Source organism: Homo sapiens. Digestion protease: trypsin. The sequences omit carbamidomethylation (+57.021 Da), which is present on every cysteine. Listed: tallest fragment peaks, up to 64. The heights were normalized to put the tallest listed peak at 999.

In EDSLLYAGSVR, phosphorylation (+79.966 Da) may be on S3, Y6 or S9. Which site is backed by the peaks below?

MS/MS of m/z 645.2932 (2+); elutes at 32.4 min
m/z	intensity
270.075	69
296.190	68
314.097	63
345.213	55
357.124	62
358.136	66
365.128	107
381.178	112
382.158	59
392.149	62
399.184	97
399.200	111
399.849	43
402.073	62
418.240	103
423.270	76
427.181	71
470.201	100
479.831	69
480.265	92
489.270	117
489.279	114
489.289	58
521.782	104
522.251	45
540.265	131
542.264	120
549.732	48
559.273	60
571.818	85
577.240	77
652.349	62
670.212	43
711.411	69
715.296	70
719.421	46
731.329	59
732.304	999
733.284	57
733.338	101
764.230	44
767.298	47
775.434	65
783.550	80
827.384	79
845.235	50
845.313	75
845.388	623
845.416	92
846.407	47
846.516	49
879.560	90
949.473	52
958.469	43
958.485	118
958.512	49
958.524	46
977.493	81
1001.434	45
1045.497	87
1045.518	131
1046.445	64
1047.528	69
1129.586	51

Y6 bears the modification, and the peptide is EDSLLY[Phospho]AGSVR. Placement on Y6 fits y6+ at 732.304, y7+ at 845.388 and y8+ at 958.469; placement on S3 does not. For y4+ at 418.240 and y5+ at 489.279, Y6 gives a match and placement on S9 gives none.

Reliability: high, 99%
Labelled peaks: 314.10 (b3-H2O+); 418.24 (y4+); 427.18 (b4-H2O+); 470.20 (LLY[Phospho] internal); 489.28 (y5+); 540.27 (b5-H2O+); 732.30 (y6+); 827.38 (y7-H2O+); 845.39 (y7+); 958.47 (y8+); 1045.52 (y9+)